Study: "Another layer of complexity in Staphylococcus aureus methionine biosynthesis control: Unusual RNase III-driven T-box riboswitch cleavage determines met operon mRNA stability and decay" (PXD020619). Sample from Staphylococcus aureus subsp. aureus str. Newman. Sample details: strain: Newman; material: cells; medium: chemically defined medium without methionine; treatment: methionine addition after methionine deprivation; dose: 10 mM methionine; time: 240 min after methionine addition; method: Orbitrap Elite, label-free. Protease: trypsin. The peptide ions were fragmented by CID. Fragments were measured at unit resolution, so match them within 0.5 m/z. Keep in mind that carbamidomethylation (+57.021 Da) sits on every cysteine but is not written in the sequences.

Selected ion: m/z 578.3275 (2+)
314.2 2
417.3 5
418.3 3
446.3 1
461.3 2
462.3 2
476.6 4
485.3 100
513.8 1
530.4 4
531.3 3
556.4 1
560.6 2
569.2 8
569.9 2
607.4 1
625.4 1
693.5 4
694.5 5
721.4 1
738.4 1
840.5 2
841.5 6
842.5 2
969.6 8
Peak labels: nothing assigned
Likeliest peptide: no reliable match
Precursor neutral mass: 1154.640 Da